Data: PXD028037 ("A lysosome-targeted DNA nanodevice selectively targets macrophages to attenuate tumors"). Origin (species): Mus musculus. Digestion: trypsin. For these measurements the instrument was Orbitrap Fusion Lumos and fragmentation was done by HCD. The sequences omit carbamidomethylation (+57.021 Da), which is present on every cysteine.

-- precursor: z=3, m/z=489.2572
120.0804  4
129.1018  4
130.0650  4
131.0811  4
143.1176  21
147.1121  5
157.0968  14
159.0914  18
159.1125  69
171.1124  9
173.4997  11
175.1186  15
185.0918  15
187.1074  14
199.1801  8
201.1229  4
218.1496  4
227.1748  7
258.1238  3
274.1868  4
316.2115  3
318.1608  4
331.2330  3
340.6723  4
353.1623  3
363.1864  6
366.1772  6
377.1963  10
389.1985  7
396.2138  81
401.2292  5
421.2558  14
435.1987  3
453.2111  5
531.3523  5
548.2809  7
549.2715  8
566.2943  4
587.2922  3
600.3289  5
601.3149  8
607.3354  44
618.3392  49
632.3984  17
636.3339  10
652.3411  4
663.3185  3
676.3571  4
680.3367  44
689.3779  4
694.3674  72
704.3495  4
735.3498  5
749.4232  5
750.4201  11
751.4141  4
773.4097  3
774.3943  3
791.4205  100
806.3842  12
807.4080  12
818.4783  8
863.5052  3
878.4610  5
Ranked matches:
#1 DIHSINPAQLMAR (firm)
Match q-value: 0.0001 | Protein match: STARD3 N-terminal-like protein (Stard3nl, Q9DCI3) | Location: 24-36 | Precursor neutral mass: 1464.750 Da
Assignments: 175.1186 y1, 201.1229 a2, 340.6723 b6^2, 366.1772 b3, 377.1963 y3, 389.1985 b7^2, 435.1987 b4-18, 453.2111 b4, 548.2809 b5-18, 566.2943 b5, 601.3149 y5-17, 618.3392 y5, 652.3411 a6, 680.3367 b6, 689.3779 y6
Probably co-isolated: SVPSWFVR (2+, m/z 489.26): 187.1074 b2, 274.1868 y2, 421.2558 y3, 607.3354 y4, 694.3674 y5, 791.4205 y6